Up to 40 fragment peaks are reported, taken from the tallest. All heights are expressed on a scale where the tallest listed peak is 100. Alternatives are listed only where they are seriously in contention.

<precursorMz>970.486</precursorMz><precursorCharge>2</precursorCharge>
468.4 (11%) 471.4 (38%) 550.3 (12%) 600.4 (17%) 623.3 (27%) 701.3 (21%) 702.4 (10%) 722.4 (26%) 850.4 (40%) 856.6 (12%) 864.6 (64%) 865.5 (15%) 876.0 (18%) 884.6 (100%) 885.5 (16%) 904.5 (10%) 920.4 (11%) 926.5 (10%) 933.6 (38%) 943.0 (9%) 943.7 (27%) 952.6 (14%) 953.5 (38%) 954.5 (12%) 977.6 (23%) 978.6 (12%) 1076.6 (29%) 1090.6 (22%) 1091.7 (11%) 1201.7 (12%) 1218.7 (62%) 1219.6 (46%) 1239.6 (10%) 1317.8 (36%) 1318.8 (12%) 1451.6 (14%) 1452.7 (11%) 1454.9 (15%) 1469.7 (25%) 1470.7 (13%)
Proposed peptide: [+57.0215]-DGQQHVQLLYTEPGAAR (0.45); D[+57.0215]GQQHVQLLYTEPGAAR (0.25)
The peaks do not settle the modification site.
Assignments, assuming the first:
468.4 (11%)[unknown] 471.4 (38%)[y5] 550.3 (12%)[unknown] 600.4 (17%)[y6] 623.3 (27%)[b5] 701.3 (21%)[y7] 702.4 (10%)[y7 isotope] 722.4 (26%)[b6] 850.4 (40%)[b7] 856.6 (12%)[unknown] 864.6 (64%)[y8] 865.5 (15%)[y8 isotope] 876.0 (18%)[unknown] 884.6 (100%)[y16++] 885.5 (16%)[unknown] 904.5 (10%)[unknown] 920.4 (11%)[unknown] 926.5 (10%)[unknown] 933.6 (38%)[unknown] 943.0 (9%)[unknown] 943.7 (27%)[unknown] 952.6 (14%)[unknown] 953.5 (38%)[unknown] 954.5 (12%)[unknown] 977.6 (23%)[y9] 978.6 (12%)[y9 isotope] 1076.6 (29%)[b9] 1090.6 (22%)[y10] 1091.7 (11%)[y10 isotope] 1201.7 (12%)[y11-NH3] 1218.7 (62%)[y11] 1219.6 (46%)[y11 isotope] 1239.6 (10%)[b10] 1317.8 (36%)[y12] 1318.8 (12%)[y12 isotope] 1451.6 (14%)[unknown] 1452.7 (11%)[unknown] 1454.9 (15%)[y13] 1469.7 (25%)[b12] 1470.7 (13%)[b12 isotope]

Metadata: Sample source (organism): Canis lupus familiaris. Experimental condition: strain: MDCK; material: extracellular vesicles from conditioned medium; medium: MEM with 5% exosome-depleted FBS; extract: ultracentrifugation pellet, tryptic digest. Digestion was done with trypsin. Mass spectrometer: LTQ Orbitrap Elite. Expect fragment mass errors of up to 0.5 m/z.